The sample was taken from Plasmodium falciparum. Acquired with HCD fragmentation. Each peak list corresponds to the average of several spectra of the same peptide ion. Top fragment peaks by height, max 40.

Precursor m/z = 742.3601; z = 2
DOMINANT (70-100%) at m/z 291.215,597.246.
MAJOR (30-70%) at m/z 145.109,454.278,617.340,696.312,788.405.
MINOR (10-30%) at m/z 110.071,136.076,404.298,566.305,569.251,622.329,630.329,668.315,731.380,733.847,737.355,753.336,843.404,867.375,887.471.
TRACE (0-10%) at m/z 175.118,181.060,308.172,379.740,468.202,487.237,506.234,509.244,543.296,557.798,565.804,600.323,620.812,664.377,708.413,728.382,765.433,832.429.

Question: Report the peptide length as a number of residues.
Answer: It has 9 residues.

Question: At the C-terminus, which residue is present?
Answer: That is lysine (K).

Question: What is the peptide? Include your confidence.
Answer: (itraq4)-YC(cam)EVGNYYK(itraq4)
Match confidence: 0.99

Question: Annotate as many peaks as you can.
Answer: 291.215 [y1], 454.278 [y2], 617.340 [y3], 731.380 [y4], 788.405 [y5], 887.471 [y6], 308.172 [b1], 468.202 [b2], 597.246 [b3], 696.312 [b4], 753.336 [b5], 867.375 [b6], 569.251 [a3], 668.315 [a4], 733.847 [precursor-NH3++], 136.076 [immonium Y], 145.109 [whole tag]

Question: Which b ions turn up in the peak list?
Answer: b1, b2, b3, b4, b5 and b6.

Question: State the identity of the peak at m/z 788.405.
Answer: m/z 788.405, ion y5, the last 5 residues (GNYYK), charge 1+.

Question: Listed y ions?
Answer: y1, y2, y3, y4, y5 and y6.